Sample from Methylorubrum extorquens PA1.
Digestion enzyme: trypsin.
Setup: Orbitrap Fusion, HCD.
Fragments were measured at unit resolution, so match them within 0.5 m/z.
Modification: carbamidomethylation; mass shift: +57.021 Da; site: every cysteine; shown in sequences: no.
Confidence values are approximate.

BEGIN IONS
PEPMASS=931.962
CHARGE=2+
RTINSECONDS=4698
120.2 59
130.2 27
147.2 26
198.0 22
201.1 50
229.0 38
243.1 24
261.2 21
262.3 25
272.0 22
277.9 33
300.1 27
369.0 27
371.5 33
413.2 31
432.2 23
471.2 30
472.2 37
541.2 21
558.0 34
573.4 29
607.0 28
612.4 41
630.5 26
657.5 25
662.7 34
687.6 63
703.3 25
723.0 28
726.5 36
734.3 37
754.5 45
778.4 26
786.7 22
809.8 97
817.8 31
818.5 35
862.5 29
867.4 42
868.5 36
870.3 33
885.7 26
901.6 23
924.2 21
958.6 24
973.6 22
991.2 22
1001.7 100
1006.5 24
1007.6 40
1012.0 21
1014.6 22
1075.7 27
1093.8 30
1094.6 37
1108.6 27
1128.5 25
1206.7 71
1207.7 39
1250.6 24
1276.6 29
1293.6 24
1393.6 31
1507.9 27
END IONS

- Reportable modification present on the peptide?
  No, none to report.

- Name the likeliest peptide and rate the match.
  {"DIQNWISTSMPEWKK": "secure, 99%"}

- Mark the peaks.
  147.2 is y1, 687.6 is y5, 818.5 is y6, 1006.5 is y8, 1093.8 is y9, 1206.7 is y10, 817.8 is y13^2, 229.0 is b2, 471.2 is b4, 657.5 is b5, 958.6 is b8, 130.2 is y1-NH3, 573.4 is y4-NH3, 201.1 is a2, 1207.7 is y10+i

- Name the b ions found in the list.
  b2, b4, b5 and b8.